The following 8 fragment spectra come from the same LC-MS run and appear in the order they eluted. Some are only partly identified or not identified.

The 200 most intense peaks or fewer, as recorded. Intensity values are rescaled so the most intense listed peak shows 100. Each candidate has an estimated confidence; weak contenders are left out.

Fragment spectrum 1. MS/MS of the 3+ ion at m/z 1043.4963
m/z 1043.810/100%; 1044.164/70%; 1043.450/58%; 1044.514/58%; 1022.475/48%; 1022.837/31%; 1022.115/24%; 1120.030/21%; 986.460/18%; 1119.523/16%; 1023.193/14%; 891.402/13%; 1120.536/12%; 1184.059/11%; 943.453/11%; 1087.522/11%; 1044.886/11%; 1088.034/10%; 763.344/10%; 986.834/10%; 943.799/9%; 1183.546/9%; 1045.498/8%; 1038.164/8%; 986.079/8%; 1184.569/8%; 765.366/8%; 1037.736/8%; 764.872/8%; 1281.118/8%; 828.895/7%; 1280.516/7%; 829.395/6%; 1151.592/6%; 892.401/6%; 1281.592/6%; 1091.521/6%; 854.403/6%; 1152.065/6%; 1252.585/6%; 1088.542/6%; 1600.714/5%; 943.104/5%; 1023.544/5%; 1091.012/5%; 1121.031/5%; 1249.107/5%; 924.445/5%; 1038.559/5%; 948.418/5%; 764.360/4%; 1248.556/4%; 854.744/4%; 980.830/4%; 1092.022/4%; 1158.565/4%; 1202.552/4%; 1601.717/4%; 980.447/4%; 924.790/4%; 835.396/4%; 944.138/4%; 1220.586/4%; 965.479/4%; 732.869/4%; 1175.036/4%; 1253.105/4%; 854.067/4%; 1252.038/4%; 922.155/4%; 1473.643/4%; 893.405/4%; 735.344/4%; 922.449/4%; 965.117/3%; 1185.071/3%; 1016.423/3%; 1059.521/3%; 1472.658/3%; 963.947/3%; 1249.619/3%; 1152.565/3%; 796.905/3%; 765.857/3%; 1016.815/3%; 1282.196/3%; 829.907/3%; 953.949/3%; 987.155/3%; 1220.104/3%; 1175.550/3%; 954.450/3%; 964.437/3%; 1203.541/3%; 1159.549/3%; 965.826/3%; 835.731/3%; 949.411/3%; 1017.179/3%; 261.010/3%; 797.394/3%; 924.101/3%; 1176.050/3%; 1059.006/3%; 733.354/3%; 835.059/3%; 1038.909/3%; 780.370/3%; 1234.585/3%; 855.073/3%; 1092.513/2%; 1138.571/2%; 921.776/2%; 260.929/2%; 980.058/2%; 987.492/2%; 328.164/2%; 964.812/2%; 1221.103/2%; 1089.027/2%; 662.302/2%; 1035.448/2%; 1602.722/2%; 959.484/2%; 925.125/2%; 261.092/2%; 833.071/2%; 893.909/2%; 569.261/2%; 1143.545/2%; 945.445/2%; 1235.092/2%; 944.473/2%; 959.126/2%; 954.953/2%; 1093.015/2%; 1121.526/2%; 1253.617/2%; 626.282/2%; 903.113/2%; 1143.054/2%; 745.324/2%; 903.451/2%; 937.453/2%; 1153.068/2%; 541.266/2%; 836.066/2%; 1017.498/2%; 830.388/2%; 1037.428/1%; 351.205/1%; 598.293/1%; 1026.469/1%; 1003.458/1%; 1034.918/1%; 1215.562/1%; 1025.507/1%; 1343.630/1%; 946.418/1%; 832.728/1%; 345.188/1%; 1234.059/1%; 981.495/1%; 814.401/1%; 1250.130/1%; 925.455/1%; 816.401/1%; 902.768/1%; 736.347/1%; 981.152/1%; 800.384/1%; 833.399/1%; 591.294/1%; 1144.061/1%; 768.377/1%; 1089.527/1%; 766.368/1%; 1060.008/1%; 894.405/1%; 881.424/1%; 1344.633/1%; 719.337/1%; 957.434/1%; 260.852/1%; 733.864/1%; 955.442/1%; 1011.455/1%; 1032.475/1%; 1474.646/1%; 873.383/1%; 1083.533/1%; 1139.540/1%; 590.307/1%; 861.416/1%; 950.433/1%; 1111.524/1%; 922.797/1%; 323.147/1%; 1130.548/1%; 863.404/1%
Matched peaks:
345.188 y3
662.302 y6
945.445 y9
1032.475 y10
1202.552 y12
764.872 y15++
800.384 y16++
828.895 y17++
957.434 y19++
1091.012 y22++
1119.523 y23++
1183.546 y24++
569.261 b6
626.282 b7
763.344 b8
891.402 b9
948.418 b10
1158.565 b12
1215.562 b13
1343.630 b14
1472.658 b15
765.366 b16++
1600.714 b17
963.947 b20++
328.164 y3-NH3
598.293 y6-CH4SO
1025.507 y11-CH4SO
732.869 y15-CH4SO++
1175.036 y24-NH3++
745.324 b8-H2O
873.383 b9-H2O
955.442 b20-NH3++
1281.592 b27-H2O++
541.266 a6
735.344 a8
863.404 a9
323.147 int. GHQ
590.307 int. PIGHQG
736.347 a8 13C
829.395 y17++ 13C
892.401 b9 13C
893.405 b9 13C2
894.405 b9 13C3
1091.521 y22++ 13C
1092.022 y22++ 13C2
1120.030 y23++ 13C
1120.536 y23++ 13C2
1121.031 y23++ 13C3
1344.633 b14 13C
1601.717 b17 13C
1602.722 b17 13C2
Putative IDs:
1) GDEGPIGHQGPIGQEGAP(ox)GRP(ox)GSP(ox)GLP(ox)GM(ox)P(ox)GR - low, 40%

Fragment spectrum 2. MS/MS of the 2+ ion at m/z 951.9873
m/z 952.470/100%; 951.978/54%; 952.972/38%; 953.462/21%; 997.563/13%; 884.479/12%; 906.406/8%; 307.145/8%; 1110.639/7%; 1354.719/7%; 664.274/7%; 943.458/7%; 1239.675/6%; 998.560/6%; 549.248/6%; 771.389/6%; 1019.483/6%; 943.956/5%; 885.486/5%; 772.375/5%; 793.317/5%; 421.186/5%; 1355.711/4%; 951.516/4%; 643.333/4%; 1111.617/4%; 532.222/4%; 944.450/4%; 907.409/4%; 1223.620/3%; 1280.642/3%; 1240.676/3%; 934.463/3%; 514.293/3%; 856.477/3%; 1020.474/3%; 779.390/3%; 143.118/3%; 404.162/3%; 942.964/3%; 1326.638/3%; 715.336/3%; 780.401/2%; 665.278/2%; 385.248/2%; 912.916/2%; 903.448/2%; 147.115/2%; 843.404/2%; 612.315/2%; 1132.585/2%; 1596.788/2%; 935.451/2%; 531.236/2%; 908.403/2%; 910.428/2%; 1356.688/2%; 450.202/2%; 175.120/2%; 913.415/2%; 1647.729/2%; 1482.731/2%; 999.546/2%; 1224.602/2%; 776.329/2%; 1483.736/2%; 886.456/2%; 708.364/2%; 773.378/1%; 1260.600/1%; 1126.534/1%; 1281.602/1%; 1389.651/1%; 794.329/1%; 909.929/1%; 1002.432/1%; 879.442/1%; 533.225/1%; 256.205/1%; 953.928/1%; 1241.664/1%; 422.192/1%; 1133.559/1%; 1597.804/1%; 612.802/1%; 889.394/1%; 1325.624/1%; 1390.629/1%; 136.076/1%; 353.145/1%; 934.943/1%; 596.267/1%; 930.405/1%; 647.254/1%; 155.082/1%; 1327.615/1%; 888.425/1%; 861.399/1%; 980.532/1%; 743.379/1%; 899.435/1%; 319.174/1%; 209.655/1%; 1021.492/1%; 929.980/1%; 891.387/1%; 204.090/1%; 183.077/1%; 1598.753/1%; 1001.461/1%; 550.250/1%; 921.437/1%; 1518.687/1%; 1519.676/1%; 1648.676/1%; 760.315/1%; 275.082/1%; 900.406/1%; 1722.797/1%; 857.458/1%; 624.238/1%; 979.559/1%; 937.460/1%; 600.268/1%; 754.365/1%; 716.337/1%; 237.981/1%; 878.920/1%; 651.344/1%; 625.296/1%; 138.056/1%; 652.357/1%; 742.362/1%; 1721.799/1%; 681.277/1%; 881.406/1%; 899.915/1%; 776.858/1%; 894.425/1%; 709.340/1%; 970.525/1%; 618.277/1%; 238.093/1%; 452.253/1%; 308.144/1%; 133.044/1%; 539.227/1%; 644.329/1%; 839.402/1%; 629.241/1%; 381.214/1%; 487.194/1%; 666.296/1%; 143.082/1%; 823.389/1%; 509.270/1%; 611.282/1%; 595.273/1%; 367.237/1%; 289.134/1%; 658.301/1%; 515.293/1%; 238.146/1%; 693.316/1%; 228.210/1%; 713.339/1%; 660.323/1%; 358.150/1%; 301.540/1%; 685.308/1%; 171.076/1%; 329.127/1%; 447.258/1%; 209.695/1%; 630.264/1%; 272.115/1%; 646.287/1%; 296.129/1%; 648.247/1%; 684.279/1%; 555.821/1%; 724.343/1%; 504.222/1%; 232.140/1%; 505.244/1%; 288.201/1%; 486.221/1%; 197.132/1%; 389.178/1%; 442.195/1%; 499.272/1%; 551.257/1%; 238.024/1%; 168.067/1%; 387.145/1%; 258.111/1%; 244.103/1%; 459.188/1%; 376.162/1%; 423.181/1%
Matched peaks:
147.115 y1
307.145 y2
421.186 y3
549.248 y4
664.274 y5
793.317 y6
906.406 y7
1019.483 y8
1132.585 y9
1260.600 y10
1389.651 y11
1518.687 y12
1647.729 y13
256.205 b2
385.248 b3
514.293 b4
643.333 b5
771.389 b6
884.479 b7
997.563 b8
1110.639 b9
555.821 b9++
1239.675 b10
1354.719 b11
1596.788 b13
878.920 b14++
289.134 y2-H2O
404.162 y3-NH3
531.236 y4-H2O
532.222 y4-NH3
647.254 y5-NH3
1001.461 y8-H2O
367.237 b3-H2O
754.365 b6-NH3
979.559 b8-H2O
980.532 b8-NH3
228.210 a2
856.477 a7
942.964 p-H2O++
943.458 p-NH3++
951.978 p++
258.111 int. EQ
275.082 int. NC(cam)
486.221 int. LEDQ
133.044 imm(C(cam))
422.192 y3 13C
515.293 b4 13C
533.225 y4-NH3 13C
550.250 y4 13C
551.257 y4 13C2
665.278 y5 13C
885.486 b7 13C
907.409 y7 13C
943.956 p-NH3++ 13C
944.450 p-NH3++ 13C2
998.560 b8 13C
1240.676 b10 13C
1597.804 b13 13C
Putative IDs:
1) K(me)LEEEQIILEDQNC(cam)K - fairly high, 90%

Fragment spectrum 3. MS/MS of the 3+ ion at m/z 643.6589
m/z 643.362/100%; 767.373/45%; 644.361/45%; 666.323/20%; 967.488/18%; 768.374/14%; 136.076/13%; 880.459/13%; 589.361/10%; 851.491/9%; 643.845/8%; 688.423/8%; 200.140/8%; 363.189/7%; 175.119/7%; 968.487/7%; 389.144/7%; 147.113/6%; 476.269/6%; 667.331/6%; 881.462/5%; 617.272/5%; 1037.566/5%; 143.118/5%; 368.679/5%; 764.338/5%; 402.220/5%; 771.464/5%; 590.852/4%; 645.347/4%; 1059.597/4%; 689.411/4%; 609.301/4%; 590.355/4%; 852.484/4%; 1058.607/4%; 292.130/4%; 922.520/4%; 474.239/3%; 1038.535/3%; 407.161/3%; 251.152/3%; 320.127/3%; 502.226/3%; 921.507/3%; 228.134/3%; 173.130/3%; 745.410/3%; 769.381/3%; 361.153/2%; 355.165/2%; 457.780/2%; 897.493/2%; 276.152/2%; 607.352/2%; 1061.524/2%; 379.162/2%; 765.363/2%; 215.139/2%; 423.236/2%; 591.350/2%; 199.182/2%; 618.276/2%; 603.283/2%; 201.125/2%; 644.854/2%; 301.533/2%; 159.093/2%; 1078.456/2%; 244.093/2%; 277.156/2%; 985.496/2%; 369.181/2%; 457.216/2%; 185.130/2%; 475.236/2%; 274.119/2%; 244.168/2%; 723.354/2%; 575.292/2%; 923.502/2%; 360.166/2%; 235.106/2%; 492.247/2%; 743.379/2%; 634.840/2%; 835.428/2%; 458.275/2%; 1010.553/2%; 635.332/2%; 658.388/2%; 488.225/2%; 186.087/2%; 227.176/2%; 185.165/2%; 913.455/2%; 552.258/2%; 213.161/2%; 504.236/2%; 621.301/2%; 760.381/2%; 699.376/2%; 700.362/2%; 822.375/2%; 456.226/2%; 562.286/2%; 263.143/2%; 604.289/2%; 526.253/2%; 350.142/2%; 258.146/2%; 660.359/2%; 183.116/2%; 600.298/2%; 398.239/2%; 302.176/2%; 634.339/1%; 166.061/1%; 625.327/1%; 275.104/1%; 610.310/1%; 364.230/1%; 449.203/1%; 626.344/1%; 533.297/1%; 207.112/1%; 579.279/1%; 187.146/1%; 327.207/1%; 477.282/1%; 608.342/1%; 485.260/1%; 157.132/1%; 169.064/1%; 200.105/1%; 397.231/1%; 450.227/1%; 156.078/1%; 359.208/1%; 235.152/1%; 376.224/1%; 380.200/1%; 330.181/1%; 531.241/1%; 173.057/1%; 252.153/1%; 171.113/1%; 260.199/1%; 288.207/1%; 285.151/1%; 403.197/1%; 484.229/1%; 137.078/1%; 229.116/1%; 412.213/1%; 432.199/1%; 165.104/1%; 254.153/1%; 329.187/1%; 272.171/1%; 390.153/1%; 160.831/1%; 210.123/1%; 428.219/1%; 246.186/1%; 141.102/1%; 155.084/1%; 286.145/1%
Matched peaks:
147.113 y1
276.152 y2
363.189 y3
476.269 y4
589.361 y5
688.423 y6
851.491 y7
922.520 y8
1037.566 y9
186.087 b2
488.225 b4
617.272 b5
764.338 b6
1078.456 b9
258.146 y2-H2O
376.224 int. YVL
449.203 int. DAYV
136.076 imm(Y)
137.078 imm(Y) 13C
618.276 b5 13C
Putative IDs:
1) GQK(me)C(cam)EFQDAYVLLSEK - fairly high, 85%
2) GQKC(cam)E(me)FQDAYVLLSEK - very low, 5%
The peaks do not settle the modification site.

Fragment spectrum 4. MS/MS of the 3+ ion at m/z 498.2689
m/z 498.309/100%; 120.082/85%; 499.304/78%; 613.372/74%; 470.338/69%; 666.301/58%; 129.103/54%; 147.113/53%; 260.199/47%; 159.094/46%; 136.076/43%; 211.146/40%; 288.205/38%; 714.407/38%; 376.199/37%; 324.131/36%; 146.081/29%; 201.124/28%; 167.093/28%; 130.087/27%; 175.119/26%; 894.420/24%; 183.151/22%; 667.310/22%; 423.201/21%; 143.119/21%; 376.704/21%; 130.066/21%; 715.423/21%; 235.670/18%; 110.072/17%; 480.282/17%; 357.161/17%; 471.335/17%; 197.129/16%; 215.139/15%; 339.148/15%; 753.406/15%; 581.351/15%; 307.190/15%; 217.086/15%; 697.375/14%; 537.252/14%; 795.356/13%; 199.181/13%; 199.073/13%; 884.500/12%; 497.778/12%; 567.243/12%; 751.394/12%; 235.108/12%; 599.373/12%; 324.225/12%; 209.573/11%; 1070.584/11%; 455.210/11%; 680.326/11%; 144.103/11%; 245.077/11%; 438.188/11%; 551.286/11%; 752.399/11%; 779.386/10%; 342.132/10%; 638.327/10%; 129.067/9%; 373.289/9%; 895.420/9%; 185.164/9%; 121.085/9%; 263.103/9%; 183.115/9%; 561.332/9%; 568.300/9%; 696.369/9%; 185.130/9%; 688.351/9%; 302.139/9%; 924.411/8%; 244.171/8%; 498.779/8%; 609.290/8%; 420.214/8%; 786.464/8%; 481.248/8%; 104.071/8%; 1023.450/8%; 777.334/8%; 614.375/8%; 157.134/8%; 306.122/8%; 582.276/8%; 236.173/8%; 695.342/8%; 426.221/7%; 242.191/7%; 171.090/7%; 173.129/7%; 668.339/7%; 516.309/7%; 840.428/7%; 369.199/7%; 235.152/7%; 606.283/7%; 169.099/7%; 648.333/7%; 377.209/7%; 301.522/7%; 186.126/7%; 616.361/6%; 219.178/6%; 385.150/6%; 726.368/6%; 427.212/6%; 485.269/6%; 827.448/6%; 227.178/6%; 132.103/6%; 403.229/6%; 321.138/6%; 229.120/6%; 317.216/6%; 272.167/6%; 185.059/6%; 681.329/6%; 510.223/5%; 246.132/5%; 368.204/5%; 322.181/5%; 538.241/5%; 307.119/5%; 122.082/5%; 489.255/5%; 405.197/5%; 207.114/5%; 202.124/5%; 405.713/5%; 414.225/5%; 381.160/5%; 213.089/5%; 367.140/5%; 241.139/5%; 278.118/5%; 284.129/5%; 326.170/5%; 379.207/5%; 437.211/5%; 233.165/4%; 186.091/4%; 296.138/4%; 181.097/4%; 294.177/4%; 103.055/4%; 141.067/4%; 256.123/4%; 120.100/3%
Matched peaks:
147.113 y1
260.199 y2
373.289 y3
470.338 y4
235.670 y4++
599.373 y5
714.407 y6
884.500 y8
1070.584 y9
229.120 b2
423.201 b3
609.290 b4
666.301 b5
779.386 b6
894.420 b7
1023.450 b8
129.103 y1-H2O
130.087 y1-NH3
697.375 y6-NH3
688.351 y11-H2O++
405.197 b3-H2O
296.138 b4-H2O++
201.124 a2
751.394 a6
342.132 int. DEP
438.188 int. H(cam)WG
110.072 imm(H)
159.094 imm(W)
236.173 y4++ 13C
667.310 b5 13C
752.399 a6 13C
895.420 b7 13C
Putative IDs:
1) VEH(cam)WGLDEPLLK - low, 40%
2) (cam)-VEHWGLDEPLLK - very low, 25%
3) VE(cam)HWGLDEPLLK - very low, 10%
The peaks do not settle the modification site.

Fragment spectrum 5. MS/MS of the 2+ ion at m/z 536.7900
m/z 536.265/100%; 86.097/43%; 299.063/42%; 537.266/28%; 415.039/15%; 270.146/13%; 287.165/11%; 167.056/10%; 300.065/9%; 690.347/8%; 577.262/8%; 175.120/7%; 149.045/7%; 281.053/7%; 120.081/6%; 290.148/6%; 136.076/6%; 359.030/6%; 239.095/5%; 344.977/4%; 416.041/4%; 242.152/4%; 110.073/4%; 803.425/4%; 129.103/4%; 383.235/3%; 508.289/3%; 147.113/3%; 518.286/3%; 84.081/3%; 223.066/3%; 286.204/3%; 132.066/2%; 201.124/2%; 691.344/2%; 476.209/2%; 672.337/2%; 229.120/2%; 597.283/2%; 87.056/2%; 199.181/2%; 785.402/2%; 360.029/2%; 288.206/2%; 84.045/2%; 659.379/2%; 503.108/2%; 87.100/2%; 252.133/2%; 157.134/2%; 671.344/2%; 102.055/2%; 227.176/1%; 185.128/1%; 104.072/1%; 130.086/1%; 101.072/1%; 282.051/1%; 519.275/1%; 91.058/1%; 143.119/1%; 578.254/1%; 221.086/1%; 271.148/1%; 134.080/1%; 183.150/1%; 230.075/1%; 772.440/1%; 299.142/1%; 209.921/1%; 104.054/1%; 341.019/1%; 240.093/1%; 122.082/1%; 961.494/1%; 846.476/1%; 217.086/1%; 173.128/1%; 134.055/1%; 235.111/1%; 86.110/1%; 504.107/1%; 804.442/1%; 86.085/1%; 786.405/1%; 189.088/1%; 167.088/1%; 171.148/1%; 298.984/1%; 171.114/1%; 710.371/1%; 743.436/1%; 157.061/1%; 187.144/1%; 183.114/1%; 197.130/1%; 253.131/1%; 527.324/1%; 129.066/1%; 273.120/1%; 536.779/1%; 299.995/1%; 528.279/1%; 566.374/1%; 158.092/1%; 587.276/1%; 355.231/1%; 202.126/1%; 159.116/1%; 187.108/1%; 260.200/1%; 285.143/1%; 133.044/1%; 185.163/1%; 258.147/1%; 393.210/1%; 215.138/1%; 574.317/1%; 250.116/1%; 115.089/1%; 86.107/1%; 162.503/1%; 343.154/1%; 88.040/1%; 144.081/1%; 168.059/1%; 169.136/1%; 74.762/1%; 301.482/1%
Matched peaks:
175.120 y1
290.148 y2
476.209 y4
577.262 y5
690.347 y6
803.425 y7
157.061 b1
270.146 b2
383.235 b3
158.092 y1-NH3
273.120 y2-NH3
672.337 y6-H2O
393.210 y7-H2O++
252.133 b2-H2O
129.066 a1
242.152 a2
355.231 a3
528.279 p-NH3++
84.045 imm(Q-NH3)
86.097 imm(L/I)
88.040 imm(D)
101.072 imm(Q)
271.148 b2 13C
691.344 y6 13C
Putative IDs:
1) (fo)-QLLLTADDR - fairly high, 90%

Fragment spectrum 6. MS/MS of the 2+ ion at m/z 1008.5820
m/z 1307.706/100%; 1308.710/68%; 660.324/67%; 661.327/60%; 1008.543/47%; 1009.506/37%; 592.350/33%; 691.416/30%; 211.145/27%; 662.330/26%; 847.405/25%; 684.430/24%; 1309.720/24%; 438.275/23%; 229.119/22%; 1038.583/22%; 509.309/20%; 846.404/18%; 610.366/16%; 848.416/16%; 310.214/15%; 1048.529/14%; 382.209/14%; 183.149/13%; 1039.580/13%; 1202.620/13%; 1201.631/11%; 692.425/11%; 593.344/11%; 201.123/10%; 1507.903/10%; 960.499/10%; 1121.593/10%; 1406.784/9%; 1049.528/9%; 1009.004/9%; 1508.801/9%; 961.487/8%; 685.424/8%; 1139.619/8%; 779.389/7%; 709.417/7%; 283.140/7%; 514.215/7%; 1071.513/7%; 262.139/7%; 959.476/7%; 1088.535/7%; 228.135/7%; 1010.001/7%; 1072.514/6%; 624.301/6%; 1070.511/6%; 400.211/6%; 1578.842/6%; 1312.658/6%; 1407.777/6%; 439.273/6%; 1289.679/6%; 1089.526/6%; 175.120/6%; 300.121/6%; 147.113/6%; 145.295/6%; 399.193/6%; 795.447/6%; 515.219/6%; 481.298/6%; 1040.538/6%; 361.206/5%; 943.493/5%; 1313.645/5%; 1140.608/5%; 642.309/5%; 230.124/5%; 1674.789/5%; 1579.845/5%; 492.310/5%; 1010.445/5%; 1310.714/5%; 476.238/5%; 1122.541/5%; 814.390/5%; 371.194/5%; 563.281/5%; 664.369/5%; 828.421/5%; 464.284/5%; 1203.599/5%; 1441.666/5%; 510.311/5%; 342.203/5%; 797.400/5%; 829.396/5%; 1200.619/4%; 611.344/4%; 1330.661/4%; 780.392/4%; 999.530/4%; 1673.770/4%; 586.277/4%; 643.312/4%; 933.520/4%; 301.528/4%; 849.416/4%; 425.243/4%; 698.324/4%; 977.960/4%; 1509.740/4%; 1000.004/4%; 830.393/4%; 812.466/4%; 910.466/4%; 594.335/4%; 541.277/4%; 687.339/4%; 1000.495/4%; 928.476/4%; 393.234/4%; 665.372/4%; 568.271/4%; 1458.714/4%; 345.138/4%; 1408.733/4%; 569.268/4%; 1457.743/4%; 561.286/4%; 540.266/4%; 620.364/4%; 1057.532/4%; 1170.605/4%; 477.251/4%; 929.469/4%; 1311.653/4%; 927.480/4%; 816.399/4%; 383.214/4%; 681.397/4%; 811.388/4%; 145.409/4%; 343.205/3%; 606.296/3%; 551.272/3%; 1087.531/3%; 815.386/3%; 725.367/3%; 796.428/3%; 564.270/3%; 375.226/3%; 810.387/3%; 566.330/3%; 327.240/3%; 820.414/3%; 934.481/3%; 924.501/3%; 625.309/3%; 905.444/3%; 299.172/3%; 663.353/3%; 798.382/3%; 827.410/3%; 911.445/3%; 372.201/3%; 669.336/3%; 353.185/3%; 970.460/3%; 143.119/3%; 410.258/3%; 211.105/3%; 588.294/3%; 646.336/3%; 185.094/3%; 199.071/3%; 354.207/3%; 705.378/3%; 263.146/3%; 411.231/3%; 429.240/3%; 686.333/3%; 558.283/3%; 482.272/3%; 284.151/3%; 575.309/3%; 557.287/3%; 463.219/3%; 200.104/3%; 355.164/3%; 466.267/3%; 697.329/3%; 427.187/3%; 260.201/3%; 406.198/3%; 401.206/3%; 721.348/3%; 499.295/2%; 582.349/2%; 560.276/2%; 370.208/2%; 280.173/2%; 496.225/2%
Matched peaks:
147.113 y1
260.201 y2
375.226 y3
684.430 y6
1038.583 y9
1139.619 y10
1307.706 y12
1406.784 y13
211.145 b2
310.214 b3
438.275 b4
509.309 b5
610.366 b6
709.417 b7
795.447 y7-NH3
924.501 y8-NH3
592.350 b6-H2O
691.416 b7-H2O
183.149 a2
299.172 int. VQA
342.203 int. LDL
355.164 int. PEQ
425.243 int. PVLD
624.301 int. PATPEQ
664.369 int. PEQPVL
510.311 b5 13C
625.309 int. PATPEQ 13C
665.372 int. PEQPVL 13C
692.425 b7-H2O 13C
1039.580 y9 13C
1308.710 y12 13C
1309.720 y12 13C2
1310.714 y12 13C3
1407.777 y13 13C
Putative IDs:
1) PLVQATVPATPEQPVLDLK - high, 98%

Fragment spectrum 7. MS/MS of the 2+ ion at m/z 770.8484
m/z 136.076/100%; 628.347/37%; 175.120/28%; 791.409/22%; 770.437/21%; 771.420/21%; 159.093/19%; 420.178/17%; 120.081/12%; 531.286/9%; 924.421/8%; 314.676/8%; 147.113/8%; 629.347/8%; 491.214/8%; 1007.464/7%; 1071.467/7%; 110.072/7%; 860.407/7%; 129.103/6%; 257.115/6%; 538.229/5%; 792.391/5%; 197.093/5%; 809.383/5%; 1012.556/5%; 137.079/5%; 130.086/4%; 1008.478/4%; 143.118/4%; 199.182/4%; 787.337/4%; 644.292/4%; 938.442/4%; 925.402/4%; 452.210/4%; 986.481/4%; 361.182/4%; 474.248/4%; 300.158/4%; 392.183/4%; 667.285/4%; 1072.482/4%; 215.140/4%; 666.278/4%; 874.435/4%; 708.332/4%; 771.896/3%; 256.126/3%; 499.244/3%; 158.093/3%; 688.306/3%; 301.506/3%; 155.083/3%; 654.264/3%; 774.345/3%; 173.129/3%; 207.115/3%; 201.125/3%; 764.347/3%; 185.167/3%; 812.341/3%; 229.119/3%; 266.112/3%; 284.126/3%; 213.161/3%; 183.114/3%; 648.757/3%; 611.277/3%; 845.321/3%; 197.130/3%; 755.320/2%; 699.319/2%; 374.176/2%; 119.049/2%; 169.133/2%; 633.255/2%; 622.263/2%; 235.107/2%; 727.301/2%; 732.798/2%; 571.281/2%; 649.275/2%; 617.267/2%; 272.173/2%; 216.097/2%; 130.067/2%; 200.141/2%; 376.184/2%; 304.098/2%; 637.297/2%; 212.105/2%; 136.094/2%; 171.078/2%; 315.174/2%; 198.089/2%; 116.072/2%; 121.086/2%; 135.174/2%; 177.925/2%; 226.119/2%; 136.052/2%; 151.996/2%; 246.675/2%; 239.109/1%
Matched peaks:
175.120 y1
538.229 y4
708.332 y6
809.383 y7
924.421 y8
1071.467 y9
197.093 b2
284.126 b3
617.267 b5
158.093 y1-NH3
860.407 y8-CH4SO
266.112 b3-H2O
256.126 a3
120.081 imm(F)
159.093 imm(W)
121.086 imm(F) 13C
Putative IDs:
1) (fo)-APSWFDTGLSEM(ox)R - fairly high, 85%

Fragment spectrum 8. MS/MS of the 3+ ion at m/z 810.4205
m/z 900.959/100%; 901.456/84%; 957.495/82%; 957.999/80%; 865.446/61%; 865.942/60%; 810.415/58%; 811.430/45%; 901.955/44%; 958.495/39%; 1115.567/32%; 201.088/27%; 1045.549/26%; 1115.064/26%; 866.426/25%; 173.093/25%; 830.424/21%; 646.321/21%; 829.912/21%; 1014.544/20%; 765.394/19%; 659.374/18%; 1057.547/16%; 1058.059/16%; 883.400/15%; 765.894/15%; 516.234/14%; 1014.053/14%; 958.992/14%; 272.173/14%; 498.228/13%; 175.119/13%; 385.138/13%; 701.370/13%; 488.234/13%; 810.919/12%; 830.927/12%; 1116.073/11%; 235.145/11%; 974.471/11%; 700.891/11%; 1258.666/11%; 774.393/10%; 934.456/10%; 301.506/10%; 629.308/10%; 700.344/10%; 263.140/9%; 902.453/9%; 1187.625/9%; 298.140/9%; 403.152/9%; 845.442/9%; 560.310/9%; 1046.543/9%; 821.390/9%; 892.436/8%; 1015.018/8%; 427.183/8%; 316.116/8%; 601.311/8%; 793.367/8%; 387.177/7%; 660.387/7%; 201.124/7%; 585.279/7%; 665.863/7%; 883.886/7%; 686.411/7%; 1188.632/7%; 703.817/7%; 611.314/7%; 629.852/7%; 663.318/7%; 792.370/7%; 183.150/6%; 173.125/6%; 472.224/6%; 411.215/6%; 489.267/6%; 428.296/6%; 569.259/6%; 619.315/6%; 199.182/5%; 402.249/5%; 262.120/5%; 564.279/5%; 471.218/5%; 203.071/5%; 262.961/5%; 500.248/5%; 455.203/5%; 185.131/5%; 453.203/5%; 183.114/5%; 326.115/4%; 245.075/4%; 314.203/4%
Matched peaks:
175.119 y1
402.249 y3
489.267 y4
560.310 y5
659.374 y6
774.393 y7
845.442 y8
974.471 y9
1187.625 y11
1258.666 y12
629.852 y12++
700.891 y14++
765.394 y15++
829.912 y16++
865.446 y17++
900.959 y18++
957.495 y19++
1014.053 y20++
1057.547 y21++
1115.064 y22++
201.088 b2
316.116 b3
403.152 b4
516.234 b5
629.308 b6
700.344 b7
821.390 y16-NH3++
892.436 y18-NH3++
385.138 b4-H2O
498.228 b5-H2O
611.314 b6-H2O
173.093 a2
488.234 a5
201.124 int. SL
245.075 int. ED
765.894 y15++ 13C
865.942 y17++ 13C
901.456 y18++ 13C
901.955 y18++ 13C2
902.453 y18++ 13C3
957.999 y19++ 13C
958.495 y19++ 13C2
958.992 y19++ 13C3
1115.567 y22++ 13C
1116.073 y22++ 13C2
1188.632 y11 13C
Putative IDs:
1) AEDSLLAAEEAAAK(me)AEADVASLNR - medium, 80%
2) AEDSLLAAEEAAAKAE(me)ADVASLNR - very low, 5%
The peaks do not settle the modification site.

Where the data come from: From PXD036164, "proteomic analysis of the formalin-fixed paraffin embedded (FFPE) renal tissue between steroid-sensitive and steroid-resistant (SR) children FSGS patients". Species: Homo sapiens. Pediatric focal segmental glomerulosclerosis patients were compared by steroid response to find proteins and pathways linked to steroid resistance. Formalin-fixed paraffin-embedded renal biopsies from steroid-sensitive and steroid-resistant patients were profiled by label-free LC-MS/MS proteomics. Experimental condition: material: kidney biopsy, formalin-fixed paraffin-embedded; clinical group: focal segmental glomerulosclerosis (children). Cleaved with trypsin. Fragmentation was carried out by HCD, with Q Exactive HF as the instrument.